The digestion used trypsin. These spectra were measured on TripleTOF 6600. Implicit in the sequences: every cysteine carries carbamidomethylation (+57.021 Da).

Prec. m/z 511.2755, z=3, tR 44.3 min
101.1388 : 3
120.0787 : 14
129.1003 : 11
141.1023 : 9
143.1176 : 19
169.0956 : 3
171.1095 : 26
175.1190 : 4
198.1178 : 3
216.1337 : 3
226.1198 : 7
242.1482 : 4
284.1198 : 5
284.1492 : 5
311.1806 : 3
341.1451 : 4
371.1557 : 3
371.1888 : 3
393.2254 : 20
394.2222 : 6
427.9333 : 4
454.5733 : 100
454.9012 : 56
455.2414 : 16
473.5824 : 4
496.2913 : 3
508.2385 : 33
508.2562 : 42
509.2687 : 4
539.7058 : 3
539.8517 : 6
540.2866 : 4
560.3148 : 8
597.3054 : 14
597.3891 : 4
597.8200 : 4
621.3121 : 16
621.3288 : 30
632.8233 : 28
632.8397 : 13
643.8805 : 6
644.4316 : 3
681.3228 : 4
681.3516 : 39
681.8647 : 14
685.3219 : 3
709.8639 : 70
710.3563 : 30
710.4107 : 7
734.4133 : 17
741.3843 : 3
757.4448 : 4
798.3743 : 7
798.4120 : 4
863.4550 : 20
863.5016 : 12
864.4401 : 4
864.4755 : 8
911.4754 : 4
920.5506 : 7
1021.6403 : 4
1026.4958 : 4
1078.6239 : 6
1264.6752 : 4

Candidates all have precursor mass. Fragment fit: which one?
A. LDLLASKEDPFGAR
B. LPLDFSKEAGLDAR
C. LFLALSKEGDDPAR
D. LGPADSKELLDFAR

D
The matched b and y ions number 2 for A, 2 for B, 2 for C and 17 for D.

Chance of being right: 99%
Fragment ions: y1 (175.1190), y3 (393.2254), y4 (508.2562), y5 (621.3288), y5^2+ (311.1806), y6 (734.4133), y7 (863.4550), y8^2+ (496.2913), y9 (1078.6239), y10^2+ (597.3054), y11 (1264.6752), y11^2+ (632.8233), y12^2+ (681.3516), y12^3+ (454.5733), y13^2+ (709.8639), y13^3+ (473.5824), b2 (171.1095), b8 (798.4120), b9 (911.4754), a2 (143.1176), internal-PA-CO (141.1023), internal-PA (169.0956), internal-SK (216.1337), internal-GPA (226.1198), internal-PAD (284.1198), internal-GPAD (341.1451), internal-PADS (371.1557), Imm-F (120.0787), y3 13C (394.2222), y12^3+ 13C (454.9012), y12^3+ 13C2 (455.2414), y12^2+ 13C (681.8647), y13^2+ 13C (710.3563)